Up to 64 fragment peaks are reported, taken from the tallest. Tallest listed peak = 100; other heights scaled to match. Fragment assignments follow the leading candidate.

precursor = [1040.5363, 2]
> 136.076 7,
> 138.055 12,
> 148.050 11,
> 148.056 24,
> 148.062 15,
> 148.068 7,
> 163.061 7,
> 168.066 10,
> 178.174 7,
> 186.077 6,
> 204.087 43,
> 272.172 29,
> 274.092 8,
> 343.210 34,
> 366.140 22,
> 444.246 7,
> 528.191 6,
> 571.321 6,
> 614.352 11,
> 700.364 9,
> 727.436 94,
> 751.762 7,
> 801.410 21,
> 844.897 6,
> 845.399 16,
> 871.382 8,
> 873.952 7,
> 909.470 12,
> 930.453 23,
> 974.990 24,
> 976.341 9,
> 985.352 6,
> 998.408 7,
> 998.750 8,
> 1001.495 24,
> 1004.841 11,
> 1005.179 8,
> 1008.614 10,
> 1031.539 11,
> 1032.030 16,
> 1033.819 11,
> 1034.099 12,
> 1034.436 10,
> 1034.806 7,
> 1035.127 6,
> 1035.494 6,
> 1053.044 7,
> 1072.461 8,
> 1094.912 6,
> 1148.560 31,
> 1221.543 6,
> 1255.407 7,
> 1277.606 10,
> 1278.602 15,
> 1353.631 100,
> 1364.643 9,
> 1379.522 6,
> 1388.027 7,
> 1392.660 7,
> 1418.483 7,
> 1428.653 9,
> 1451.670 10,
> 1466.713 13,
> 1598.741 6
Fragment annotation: 871.382 -> y8 | 1072.461 -> y10 +NS | 1353.631 -> y13 +PAI | 1466.713 -> y14 +I | 444.246 -> b4 | 614.352 -> b6 +GL | 727.436 -> b7 +I | 1008.614 -> b10 +PAI | 873.952 -> b17^2+ | 909.470 -> b18^2+ +A | 974.990 -> b19^2+ +M | 1031.539 -> prec-H2O^2+ | 1032.030 -> prec-NH3^2+
Peptide: SKDIGLIPAINSPGHMDAML
Probability correct: 90%
PTMs: none
Elemental formula: C90H150N24O28S2
Calculated monoisotopic mass: 2079.0493 Da
Precursor error: +4.2 ppm
Matched intensity: 35%
Bonds covered: 8 of 19
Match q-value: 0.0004
Specificity: one end was not made by the enzyme

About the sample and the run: Protein cleavage by trypsin. Mass spectrometer Orbitrap Fusion Lumos, fragmentation HCD.